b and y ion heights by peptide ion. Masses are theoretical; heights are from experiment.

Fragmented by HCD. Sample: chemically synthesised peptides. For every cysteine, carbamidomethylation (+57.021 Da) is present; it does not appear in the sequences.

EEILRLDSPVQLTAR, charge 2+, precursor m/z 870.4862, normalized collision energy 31
175.119 3 y1
246.156 1 y2
259.092 2 b2
372.177 1 b3
628.359 1 y11^2
640.846 1 b11^2
641.362 2 b5
697.388 1 b12^2
741.444 5 y13^2
784.468 1 y7
805.965 3 y14^2
869.473 11 b7
871.500 100 y8
956.505 2 b8
986.527 2 y9
1099.611 2 y10
1152.626 1 b10
1280.684 1 b11

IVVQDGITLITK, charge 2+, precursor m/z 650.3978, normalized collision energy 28
147.113 3 y1
213.160 84 b2
248.160 13 y2
312.228 13 b3
361.245 7 y3
440.287 2 b4
474.329 5 y4
494.787 10 y9^2
544.322 25 y10^2
555.314 4 b5
575.376 15 y5
593.856 2 y11^2
612.335 1 b6
688.460 3 y6
725.419 1 b7
745.482 27 y7
826.467 1 b8
860.509 71 y8
939.551 2 b9
988.567 58 y9
1052.635 2 b10
1087.636 100 y10
1186.704 9 y11

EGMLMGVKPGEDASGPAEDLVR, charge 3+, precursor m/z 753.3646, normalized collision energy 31
175.119 24 y1
187.071 64 b2
274.187 6 y2
318.112 88 b3
387.271 35 y3
400.219 70 y7^2
428.730 15 y8^2
431.196 20 b4
472.246 3 y9^2
502.298 28 y4
562.236 6 b5
565.273 10 b11^2
565.278 10 y11^2
631.341 41 y5
702.378 39 y6
706.836 60 y14^2
718.326 4 b7
770.884 63 y15^2
799.431 88 y7
814.376 11 b17^2
820.418 7 y16^2
848.929 58 y17^2
856.452 70 y8
914.449 63 y18^2
943.474 62 b9
943.484 62 y9
970.991 32 y19^2
992.953 3 b20^2
1000.495 3 b10
1014.521 29 y10
1065.022 3 y21^2
1129.538 16 b11
1129.548 16 y11
1244.565 3 b12
1258.591 4 y12
1315.602 12 b13
1315.612 12 y13
1402.634 2 b14
1412.665 100 y14
1459.656 2 b15
1540.760 2 y15

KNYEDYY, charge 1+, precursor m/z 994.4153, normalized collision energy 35
182.081 18 y1
243.145 87 b2
345.145 39 y2
406.208 95 b3
460.171 4 y3
535.251 68 b4
589.214 4 y4
650.278 100 b5
752.277 4 y5
813.341 30 b6

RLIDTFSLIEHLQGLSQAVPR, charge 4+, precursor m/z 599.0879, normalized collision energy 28
175.119 22 y1
272.172 28 y2
329.188 18 y6^2
371.240 28 y3
442.277 77 y4
498.303 12 b4
570.336 33 y5
594.835 20 b10^2
599.000 69 y16^3
603.341 15 y11^2
608.672 10 b16^3
657.368 52 y6
663.364 13 b11^2
675.037 12 b18^3
719.906 16 b12^2
724.404 31 y13^2
746.414 31 y20^3
746.420 31 b6
780.946 17 y14^2
783.936 41 b13^2
812.446 100 b14^2
824.462 62 y15^2
833.452 21 b7
868.988 45 b15^2
946.536 14 b8

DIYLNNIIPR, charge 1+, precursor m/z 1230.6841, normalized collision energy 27
175.119 2 y1
272.172 19 y2
385.256 4 y3
392.182 6 b3
498.340 8 y4
505.266 6 b4
612.383 6 y5
619.309 5 b5
733.352 21 b6
839.510 4 y7
846.436 36 b7
959.520 15 b8
1002.573 4 y8
1115.657 100 y9

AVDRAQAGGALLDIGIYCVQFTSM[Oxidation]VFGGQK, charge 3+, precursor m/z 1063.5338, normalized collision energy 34
147.113 18 y1
171.113 7 b2
275.171 12 y2
286.140 17 b3
389.214 42 y4
536.283 56 y5
619.828 29 b13^2
635.351 23 y6
641.337 24 b6
704.881 24 b15^2
826.417 17 b9
869.419 27 y8
897.454 71 b10
970.466 40 y9
1010.538 46 b11
1117.535 37 y10
1123.622 19 b12
1238.649 100 b13
1245.593 31 y11
1344.662 20 y12
1408.754 38 b15
1684.902 13 b17

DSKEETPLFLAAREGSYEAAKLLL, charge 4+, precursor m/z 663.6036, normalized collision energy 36
132.102 43 y1
203.066 4 b2
245.186 20 y2
331.161 6 b3
345.651 6 b6^2
358.270 6 y3
394.177 40 b7^2
450.719 12 b8^2
460.204 13 b4
460.776 5 y8^2
486.365 22 y4
524.253 21 b9^2
557.402 24 y5
580.795 6 b10^2
589.246 10 b5
616.314 9 b11^2
628.439 28 y6
690.294 94 b6
710.893 34 y13^2
746.412 100 y14^2
757.482 15 y7
787.347 8 b7
802.954 51 y15^2
866.431 19 b16^2
876.488 45 y16^2
900.431 91 b8
933.030 6 y17^2
947.963 7 b17^2
1012.484 11 b18^2
1047.499 30 b9

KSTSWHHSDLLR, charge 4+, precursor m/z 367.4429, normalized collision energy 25
144.605 1 y2^2
159.095 27 b3^2
175.119 28 y1
201.147 7 y3^2
216.134 2 b2
288.203 100 y2
288.809 2 b7^3
293.159 9 y7^3
295.650 2 b5^2
302.177 8 y5^2
317.182 4 b3
317.819 1 b8^3
355.186 7 y8^3
356.162 25 b9^3
370.706 29 y6^2
384.197 10 y9^3
401.287 69 y3
404.214 7 b4
417.879 13 y10^3
432.709 9 b7^2
439.236 96 y7^2
446.890 51 y11^3
476.225 2 b8^2
516.314 19 y4
532.275 18 y8^2
533.739 33 b9^2
575.791 46 y9^2
590.281 4 b10^2
603.346 17 y5
626.315 8 y10^2
727.352 6 b6
740.405 14 y6